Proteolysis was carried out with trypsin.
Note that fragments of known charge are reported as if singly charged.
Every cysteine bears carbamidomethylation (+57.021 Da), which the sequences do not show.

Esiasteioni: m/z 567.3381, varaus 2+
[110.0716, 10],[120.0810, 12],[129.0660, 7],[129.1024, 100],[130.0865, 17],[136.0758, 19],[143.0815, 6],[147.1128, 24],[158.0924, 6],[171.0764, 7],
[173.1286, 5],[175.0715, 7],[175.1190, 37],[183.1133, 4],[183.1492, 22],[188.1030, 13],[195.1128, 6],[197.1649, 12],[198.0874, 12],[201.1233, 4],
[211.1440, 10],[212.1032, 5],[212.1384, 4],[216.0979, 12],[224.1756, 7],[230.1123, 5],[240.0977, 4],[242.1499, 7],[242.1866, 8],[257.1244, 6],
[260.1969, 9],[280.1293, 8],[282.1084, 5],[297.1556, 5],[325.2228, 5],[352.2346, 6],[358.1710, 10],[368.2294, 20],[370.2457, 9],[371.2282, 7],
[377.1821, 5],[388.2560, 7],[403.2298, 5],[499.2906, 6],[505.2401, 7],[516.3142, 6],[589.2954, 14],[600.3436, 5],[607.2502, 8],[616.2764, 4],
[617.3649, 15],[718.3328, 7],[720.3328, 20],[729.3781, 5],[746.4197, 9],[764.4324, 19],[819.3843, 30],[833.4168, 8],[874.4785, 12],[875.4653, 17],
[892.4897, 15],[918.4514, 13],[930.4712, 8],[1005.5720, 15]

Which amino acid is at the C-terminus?
That is lysine (K).

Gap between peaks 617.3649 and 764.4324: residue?
The observed gap, 147.0675, agrees with the residue mass of phenylalanine (F), 147.0684.

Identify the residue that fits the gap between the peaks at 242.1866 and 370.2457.
The distance between the peaks is 128.0591, which fits the residue mass of glutamine (Q), 128.0586.

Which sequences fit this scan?
KLQFTQQLK
Confidence: near certain, 99%

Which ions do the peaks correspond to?
120.0810 -> F immonium, 129.1024 -> y1-H2O, 130.0865 -> y1-NH3, 147.1128 -> y1, 224.1756 -> b2-H2O, 242.1866 -> b2, 260.1969 -> y2, 352.2346 -> b3-H2O, 358.1710 -> internal-TQQ, 370.2457 -> b3, 371.2282 -> y3-NH3, 377.1821 -> internal-QFT, 388.2560 -> y3, 499.2906 -> y4-NH3, 505.2401 -> internal-QFTQ, 516.3142 -> y4, 617.3649 -> y5, 746.4197 -> b6, 764.4324 -> y6, 874.4785 -> b7, 875.4653 -> y7-NH3, 892.4897 -> y7, 1005.5720 -> y8

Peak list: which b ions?
b2, b3, b6 and b7.

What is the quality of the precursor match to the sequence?
The expected m/z is 567.3375, making the error +1.1 ppm.

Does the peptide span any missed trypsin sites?
1 altogether: after K1.